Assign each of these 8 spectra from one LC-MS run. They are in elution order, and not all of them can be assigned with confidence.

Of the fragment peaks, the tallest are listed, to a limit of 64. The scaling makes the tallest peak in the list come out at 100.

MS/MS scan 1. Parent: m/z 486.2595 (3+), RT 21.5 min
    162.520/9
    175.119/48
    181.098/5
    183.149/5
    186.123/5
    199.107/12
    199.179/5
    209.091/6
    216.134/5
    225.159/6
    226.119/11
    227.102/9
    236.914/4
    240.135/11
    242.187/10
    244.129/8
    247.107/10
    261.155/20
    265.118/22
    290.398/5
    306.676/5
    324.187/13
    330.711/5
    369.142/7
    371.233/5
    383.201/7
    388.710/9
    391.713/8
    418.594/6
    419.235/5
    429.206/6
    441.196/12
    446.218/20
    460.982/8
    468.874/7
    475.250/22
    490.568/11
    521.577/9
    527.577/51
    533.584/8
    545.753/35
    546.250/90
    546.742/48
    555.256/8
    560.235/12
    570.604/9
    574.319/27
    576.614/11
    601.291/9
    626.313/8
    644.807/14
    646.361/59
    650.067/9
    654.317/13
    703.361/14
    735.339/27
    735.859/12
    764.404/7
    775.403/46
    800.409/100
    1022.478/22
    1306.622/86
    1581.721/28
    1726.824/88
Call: LKTENAPEVDVNK [0.95]
Mods: none
Molecular formula: C62H105N17O23
Monoisotopic mass: 1455.7569 Da
Backbone bonds with an ion: 6 of 12
Fragment annotation:
225.159  b2-NH3
242.187  b2
244.129  y2-NH3
261.155  y2
475.250  y4
574.319  y5
703.361  y6
800.409  y7

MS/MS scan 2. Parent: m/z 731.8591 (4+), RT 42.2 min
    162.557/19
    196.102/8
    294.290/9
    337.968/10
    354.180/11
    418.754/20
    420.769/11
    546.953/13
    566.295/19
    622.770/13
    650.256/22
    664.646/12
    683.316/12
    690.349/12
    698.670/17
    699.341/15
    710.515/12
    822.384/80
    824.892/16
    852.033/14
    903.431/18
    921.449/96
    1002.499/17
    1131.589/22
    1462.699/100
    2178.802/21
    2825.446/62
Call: AAADATKVEEKPSS[+79.9663]VTQPLVDSSKEEK [0.20]; else AAADATKVEEKPS[+79.9663]SVTQPLVDSSKEEK [0.20]; else AAADATKVEEKPSSVT[+79.9663]QPLVDSSKEEK [0.10]; else AAADAT[+79.9663]KVEEKPSSVTQPLVDSSKEEK [0.10]; else other [0.40]
Fragment annotation under the best match:
354.180  y6++
566.295  y10++
822.384  y7
903.431  y8-H2O
921.449  y8
1002.499  b19++
1131.589  y10
1462.699  precursor++

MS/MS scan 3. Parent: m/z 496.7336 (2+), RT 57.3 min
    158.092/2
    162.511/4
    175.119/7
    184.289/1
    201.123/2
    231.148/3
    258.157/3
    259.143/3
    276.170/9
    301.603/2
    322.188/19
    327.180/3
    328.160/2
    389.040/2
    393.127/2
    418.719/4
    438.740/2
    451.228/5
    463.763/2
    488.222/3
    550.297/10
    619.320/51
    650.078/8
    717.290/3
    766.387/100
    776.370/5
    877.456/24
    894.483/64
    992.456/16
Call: KFS[+79.9663]VEFR [0.98]
Mods: phosphorylation on S3
Molecular formula: C43H66N11O14P
Monoisotopic mass: 991.4528 Da
Backbone bonds with an ion: 5 of 6
Fragment annotation:
158.092  y1-NH3
175.119  y1
258.157  b2-H2O
259.143  b2-NH3
276.170  b2
322.188  y2
451.228  y3
488.222  precursor-NH3++
550.297  y4
619.320  y5-H3PO4
717.290  y5
766.387  y6-H3PO4
992.456  precursor

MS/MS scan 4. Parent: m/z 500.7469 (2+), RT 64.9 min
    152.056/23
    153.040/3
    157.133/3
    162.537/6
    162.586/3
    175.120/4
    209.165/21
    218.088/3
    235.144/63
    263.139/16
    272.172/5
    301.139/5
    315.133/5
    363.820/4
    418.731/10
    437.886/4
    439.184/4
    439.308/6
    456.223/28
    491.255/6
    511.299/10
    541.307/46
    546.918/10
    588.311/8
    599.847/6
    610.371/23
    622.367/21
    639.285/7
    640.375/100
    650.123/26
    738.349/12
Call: YVVS[+79.9663]SLPR [0.40]; else YVVSS[+79.9663]LPR [0.35]; else other [0.25]
Fragment annotation under the best match:
175.120  y1
235.144  a2
263.139  b2
272.172  y2
541.307  y5-H3PO4
639.285  y5
640.375  y6-H3PO4
738.349  y6

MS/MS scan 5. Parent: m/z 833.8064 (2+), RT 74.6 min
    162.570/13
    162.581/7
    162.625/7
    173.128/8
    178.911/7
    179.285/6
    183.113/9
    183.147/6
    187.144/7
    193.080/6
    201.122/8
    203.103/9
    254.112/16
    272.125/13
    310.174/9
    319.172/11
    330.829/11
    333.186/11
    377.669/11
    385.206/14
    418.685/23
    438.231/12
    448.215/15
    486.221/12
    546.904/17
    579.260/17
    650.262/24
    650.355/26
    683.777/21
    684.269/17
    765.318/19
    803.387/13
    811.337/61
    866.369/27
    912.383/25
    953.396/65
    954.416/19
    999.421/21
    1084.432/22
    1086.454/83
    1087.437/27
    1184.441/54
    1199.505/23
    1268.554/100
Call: TTS[+79.9663]LSSTYS[+79.9663]MEGSR [0.90]
Mods: phosphorylation on S3 and phosphorylation on S9
Molecular formula: C60H101N17O32P2S
Monoisotopic mass: 1665.5994 Da
Backbone bonds with an ion: 4 of 13
Fragment annotation:
203.103  b2
272.125  b3-H3PO4
319.172  y3
385.206  b4-H3PO4
448.215  y4
579.260  y5
683.777  y12-H3PO4++
811.337  y7-H3PO4
912.383  y8-H3PO4
999.421  y9-H3PO4
1086.454  y10-H3PO4

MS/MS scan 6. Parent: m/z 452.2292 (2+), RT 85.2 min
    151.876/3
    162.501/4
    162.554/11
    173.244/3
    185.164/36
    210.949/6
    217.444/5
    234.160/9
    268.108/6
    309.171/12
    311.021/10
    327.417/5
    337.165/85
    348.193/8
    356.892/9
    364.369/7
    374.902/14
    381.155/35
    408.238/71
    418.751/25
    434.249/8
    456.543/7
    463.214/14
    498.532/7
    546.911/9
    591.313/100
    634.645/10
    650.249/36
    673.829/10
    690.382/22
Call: QSPKDSNK [0.55]; else other [0.45]
Fragment annotation:
348.193  y3
463.214  y4
591.313  y5

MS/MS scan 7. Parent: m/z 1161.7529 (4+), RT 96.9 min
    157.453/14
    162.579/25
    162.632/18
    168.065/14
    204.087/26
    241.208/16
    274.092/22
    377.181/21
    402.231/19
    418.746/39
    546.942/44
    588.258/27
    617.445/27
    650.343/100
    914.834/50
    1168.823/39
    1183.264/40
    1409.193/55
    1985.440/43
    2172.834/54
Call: not identified

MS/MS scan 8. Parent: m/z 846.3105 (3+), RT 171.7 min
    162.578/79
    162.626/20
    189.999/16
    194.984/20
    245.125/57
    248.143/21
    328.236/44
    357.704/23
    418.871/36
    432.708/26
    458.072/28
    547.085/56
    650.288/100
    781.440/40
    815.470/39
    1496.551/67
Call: unidentified

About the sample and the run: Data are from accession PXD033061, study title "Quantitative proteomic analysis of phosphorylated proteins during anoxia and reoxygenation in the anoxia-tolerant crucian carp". The biological source of the sample is Carassius carassius. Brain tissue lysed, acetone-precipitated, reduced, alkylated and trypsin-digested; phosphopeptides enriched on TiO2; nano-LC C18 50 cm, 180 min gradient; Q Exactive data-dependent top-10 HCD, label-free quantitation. Experimental condition: material: brain; extract: phosphopeptides (TiO2 enrichment). Proteolysis: trypsin. The instrument in this experiment was Q Exactive.